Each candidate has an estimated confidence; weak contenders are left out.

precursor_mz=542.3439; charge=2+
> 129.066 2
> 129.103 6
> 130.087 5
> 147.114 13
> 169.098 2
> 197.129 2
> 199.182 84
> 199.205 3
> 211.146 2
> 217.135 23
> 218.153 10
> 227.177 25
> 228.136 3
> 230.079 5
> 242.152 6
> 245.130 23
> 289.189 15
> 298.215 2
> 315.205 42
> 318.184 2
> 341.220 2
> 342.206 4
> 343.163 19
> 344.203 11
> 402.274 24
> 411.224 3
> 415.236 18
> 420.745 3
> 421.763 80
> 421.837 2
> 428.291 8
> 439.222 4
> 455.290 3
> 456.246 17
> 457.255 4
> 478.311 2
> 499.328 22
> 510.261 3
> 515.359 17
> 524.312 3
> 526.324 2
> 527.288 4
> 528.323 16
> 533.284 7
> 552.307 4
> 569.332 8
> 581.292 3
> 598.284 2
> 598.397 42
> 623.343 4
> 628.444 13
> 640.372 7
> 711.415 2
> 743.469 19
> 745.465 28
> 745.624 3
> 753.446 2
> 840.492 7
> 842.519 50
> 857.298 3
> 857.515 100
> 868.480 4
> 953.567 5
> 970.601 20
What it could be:
1. LLNDLILAAK, very high
PTMs: none
Calculated mass: 1082.6699 Da
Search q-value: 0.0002
Annotation: 129.103 = y1-18; 130.087 = y1-17; 147.114 = y1; 199.182 = a2; 218.153 = y2; 227.177 = b2; 228.136 = LN internal; 230.079 = ND internal; 289.189 = y3; 298.215 = ILA internal; 341.220 = b3; 342.206 = DLI internal; 343.163 = LND internal; 402.274 = y4; 420.745 = y8-17(2+); 439.222 = b4-17; 455.290 = DLIL internal; 456.246 = b4; 515.359 = y5; 552.307 = b5-17; 569.332 = b5; 628.444 = y6; 743.469 = y7; 840.492 = y8-17; 857.515 = y8; 953.567 = y9-17; 970.601 = y9
Probable co-eluting peptide: AGLPFVALPAK (2+), giving 129.066 = b2; 242.152 = b3; 315.205 = y3; 428.291 = y4; 499.328 = y5; 598.397 = y6; 745.465 = y7; 842.519 = y8

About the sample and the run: Recorded for this sample: material: cells; genotype: wild type; treatment: electron donor: ethanol; dose: 20 mM; medium: sulfate basal medium with cobalt and vitamin B12; time: mid-exponential phase. Cleaved with trypsin. Measured on Orbitrap Exploris 480 (HCD).